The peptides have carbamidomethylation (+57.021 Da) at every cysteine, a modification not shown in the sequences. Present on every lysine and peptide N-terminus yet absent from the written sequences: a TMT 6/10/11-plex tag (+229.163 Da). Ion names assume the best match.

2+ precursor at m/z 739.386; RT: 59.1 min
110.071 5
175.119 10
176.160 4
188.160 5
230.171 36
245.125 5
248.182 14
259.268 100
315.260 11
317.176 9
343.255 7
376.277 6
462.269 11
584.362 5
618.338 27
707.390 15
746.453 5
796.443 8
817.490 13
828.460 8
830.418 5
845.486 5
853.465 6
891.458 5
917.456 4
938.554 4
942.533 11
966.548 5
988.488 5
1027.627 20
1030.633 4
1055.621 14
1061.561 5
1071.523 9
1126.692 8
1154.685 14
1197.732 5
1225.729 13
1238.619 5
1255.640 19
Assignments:
175.119	y1 +R
618.338	y5
830.418	y7 +PD
988.488	y9 +AS
343.255	b1 +L
917.456	b7
245.125	y2-NH3
1071.523	y10-CH4SO
584.362	b4-CH4SO
796.443	b6-CH4SO
853.465	b7-CH4SO
966.548	b8-CH4SO
315.260	a1
707.390	p-CH4SO 2+
230.171	tag ion
Matches:
1. LM(ox)ASPDGLWSR [99%]
Formula: C62[13C]4H105N16[15N]O19S
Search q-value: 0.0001
Protein match: Sporulation-killing factor biosynthesis protein SkfC (skfC, O31425)
Residues: 144-154
Organism: Bacillus subtilis
Probably mixed in: YRPQAPIVAVTVNDSISR (3+, m/z 739.08): y4 462.269, b5 845.486, y8 891.458, b6 942.533, b7 1055.621, y10 1061.561, b8 1154.685, b9 1225.729

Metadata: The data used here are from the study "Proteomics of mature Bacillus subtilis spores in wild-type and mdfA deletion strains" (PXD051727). Sampled organism(s): Bacillus subtilis PY79. Experimental condition: strain: PY79; material: mature spores; extract: high pH reversed-phase peptide fraction; fraction: 5. The enzyme used for digestion was trypsin. Spectra were acquired on Orbitrap Fusion.